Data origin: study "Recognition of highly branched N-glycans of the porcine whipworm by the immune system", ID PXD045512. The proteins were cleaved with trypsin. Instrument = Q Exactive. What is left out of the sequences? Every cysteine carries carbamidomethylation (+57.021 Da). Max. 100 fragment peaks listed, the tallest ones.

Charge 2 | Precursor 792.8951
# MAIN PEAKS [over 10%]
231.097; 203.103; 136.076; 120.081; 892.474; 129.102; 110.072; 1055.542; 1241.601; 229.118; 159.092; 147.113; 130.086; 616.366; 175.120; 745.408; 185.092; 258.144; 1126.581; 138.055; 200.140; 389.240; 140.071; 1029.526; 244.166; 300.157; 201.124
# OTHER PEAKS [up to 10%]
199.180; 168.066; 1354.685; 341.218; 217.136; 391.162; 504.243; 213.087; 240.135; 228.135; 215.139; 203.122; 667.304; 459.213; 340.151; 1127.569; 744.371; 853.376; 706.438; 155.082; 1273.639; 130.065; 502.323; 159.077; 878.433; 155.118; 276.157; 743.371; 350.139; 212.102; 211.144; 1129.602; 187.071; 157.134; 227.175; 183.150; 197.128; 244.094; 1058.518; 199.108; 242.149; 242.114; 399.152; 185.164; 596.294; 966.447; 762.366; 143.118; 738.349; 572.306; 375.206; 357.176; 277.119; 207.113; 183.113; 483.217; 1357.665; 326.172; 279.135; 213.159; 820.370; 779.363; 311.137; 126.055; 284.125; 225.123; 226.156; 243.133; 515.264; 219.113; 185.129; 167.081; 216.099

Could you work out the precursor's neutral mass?
1583.776 Da = 2 × (m/z − 1.00728).

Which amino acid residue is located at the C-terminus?
Residue: lysine (K).

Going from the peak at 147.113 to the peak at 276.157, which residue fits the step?
Measured gap 129.044 versus residue mass 129.043: a match to glutamate (E).

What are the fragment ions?
147.113 (y1) | 276.157 (y2) | 389.240 (y3) | 502.323 (y4) | 616.366 (y5) | 745.408 (y6) | 892.474 (y7) | 1055.542 (y8) | 1126.581 (y9) | 1241.601 (y10) | 1354.685 (y11) | 231.097 (b2) | 459.213 (b4) | 129.102 (y1-H2O) | 130.086 (y1-NH3) | 258.144 (y2-H2O) | 213.087 (b2-H2O) | 326.172 (b3-H2O) | 203.103 (a2) | 159.077 (internal DA-CO) | 187.071 (internal DA) | 199.180 (internal LL-CO) | 200.140 (internal NL-CO) | 201.124 (internal LD-CO) | 215.139 (internal EL-CO) | 216.099 (internal EN-CO) | 225.123 (internal EL-H2O) | 227.175 (internal LL) | 228.135 (internal NL) | 229.118 (internal LD) | 243.133 (internal EL) | 244.094 (internal EN) | 277.119 (internal FE) | 300.157 (internal LDA) | 311.137 (internal YF) | 341.218 (internal NLL) | 357.176 (internal ENL) | 391.162 (internal FEN) | 504.243 (internal FENL) | 120.081 (immonium F) | 136.076 (immonium Y)

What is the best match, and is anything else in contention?
TELDAYFENLLEK, confident

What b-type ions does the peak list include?
b2 and b4.

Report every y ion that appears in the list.
y1, y2, y3, y4, y5, y6, y7, y8, y9, y10 and y11.

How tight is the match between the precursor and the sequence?
The calculated m/z equals 792.8932; accordingly, the error equals +2.4 ppm.